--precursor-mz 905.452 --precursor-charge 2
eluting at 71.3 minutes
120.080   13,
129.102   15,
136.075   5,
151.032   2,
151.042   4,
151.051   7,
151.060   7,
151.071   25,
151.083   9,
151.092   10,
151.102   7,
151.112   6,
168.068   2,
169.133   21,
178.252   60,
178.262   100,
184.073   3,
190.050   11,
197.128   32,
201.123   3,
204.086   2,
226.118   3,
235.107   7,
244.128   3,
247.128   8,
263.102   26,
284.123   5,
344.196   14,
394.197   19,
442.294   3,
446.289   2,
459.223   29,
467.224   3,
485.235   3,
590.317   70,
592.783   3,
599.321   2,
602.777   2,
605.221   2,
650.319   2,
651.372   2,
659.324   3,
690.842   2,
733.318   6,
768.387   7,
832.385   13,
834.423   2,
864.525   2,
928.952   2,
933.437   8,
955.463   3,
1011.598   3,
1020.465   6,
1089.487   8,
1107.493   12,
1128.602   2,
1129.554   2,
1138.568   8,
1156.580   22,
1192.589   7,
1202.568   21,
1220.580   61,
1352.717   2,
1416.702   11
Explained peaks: [(247.128, "y2"), (394.197, "y3"), (590.317, "y5"), (1352.717, "y12"), (284.123, "b3"), (605.221, "b6"), (733.318, "b7"), (832.385, "b8"), (933.437, "b9"), (467.224, "b9++"), (1020.465, "b10"), (1107.493, "b11"), (1220.580, "b12"), (659.324, "b13++"), (1416.702, "b14"), (768.387, "b8-CH4SO"), (1089.487, "b11-H2O"), (1156.580, "b12-CH4SO"), (1202.568, "b12-H2O"), (650.319, "b13-H2O++"), (1192.589, "a12"), (344.196, "internal-PVF"), (459.223, "internal-PVFD"), (120.080, "Imm-F")]
Likeliest peptide: GPESSM[Oxidation]KVTSSIPVFDL
Reliability: very strong
Close rivals: -
PTMs: oxidation on M6
Chemical formula: C79H128N18O28S
Intensity explained: 46%
Backbone bonds with an ion: 12 of 16
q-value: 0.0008
Protein match: Pogo transposable element with ZNF domain (POGZ, Q7Z3K3)
Position in protein: 353-369
Measured neutral mass: 1808.889 Da
Order not shown by the fragments: G1-E3, D16-L17

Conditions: Sample origin: Homo sapiens. Conditions of this sample: material: brain tumor tissue; clinical group: medulloblastoma; extract: HLA class II immunoprecipitation (Tü39 and L243). Protease: none. Fragmentation by HCD; spectra measured on Orbitrap Fusion Lumos.